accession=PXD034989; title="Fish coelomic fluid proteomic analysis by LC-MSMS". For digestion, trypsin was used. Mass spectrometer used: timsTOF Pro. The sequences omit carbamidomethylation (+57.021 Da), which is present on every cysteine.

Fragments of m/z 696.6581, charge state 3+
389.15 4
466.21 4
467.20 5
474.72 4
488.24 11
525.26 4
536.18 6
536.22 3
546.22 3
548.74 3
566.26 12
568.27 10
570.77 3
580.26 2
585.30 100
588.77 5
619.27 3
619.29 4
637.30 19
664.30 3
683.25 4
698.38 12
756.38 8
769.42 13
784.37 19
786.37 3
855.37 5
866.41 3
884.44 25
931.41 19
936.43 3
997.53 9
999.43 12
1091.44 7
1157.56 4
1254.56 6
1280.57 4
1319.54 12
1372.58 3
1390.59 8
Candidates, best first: {"SGHGQVAFM(ox)CLDAIPPSER": "99%"}
Monoisotopic mass: 2086.9564 Da | Error: -1.9 ppm | Backbone bonds with an ion: 11 of 18 | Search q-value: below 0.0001 | Order taken from the database: S1-Q5, P16-R19
Labelled peaks: CLD internal = 389.15 | b9(2+) = 466.21 | b5 = 467.20 | y4 = 488.24 | M(ox)CLD internal = 536.18 | b10(2+) = 546.22 | b6 = 566.26 | y5-NH3 = 568.27 | y10-NH3(2+) = 570.77 | y5 = 585.30 | b7-H2O = 619.29 | b7 = 637.30 | y6 = 698.38 | a8 = 756.38 | y7 = 769.42 | b8 = 784.37 | y15-H2O(2+) = 866.41 | y8 = 884.44 | b9 = 931.41 | y9 = 997.53 | b10 = 1091.44 | y10 = 1157.56 | b12 = 1319.54 | b13-H2O = 1372.58 | b13 = 1390.59